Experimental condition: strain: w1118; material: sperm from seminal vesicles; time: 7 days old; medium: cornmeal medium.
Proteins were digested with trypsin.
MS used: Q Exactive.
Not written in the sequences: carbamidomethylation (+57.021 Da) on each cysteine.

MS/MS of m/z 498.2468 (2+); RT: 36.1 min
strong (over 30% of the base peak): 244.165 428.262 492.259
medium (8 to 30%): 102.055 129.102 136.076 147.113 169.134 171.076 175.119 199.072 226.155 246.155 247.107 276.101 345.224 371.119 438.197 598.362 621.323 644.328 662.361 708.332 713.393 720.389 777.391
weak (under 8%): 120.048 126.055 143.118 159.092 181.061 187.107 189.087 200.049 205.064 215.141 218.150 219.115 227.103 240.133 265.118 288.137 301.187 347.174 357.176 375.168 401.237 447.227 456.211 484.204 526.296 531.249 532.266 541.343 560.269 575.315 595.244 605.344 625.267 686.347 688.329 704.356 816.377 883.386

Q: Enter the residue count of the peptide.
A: Residues: 9.

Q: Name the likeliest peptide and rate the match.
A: AGM(ox)VYVDPK, secure

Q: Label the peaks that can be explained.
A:
y1: 147.11
y2: 244.17
y5: 621.32
y6: 720.39
b3: 276.10
b4: 375.17
y1-H2O: 129.10
y2-H2O: 226.16
b7-CH4SO: 688.33
a4: 347.17
imm(Y): 136.08

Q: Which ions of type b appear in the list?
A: b3 and b4.

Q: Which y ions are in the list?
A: y1, y2, y5 and y6.